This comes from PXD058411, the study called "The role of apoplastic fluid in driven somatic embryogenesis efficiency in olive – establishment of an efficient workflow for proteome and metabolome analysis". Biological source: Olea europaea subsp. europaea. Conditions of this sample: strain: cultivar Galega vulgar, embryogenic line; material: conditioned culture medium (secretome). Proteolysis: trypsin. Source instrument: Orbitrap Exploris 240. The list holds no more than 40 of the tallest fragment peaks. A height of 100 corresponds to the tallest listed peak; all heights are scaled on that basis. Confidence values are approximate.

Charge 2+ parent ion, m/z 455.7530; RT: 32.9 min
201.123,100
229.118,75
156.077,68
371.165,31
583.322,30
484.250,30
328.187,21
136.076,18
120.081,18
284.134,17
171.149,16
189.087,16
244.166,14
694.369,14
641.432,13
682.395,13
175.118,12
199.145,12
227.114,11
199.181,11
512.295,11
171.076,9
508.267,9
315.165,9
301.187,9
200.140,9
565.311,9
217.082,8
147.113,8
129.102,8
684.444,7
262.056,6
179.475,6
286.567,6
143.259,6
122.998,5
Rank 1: DLVVLSGAH
Match confidence: 99%
Bonds covered: 7 of 8
Specificity: one end was not made by the enzyme
Residues the ladder does not order: D1-L2
Matched peaks:
201.12 a2
229.12 b2
156.08 y1
371.17 y4
583.32 y6
484.25 y5
328.19 b3
284.13 y3
171.15 VV-CO internal
682.40 y7
199.15 VV internal
227.11 y2
565.31 y6-H2O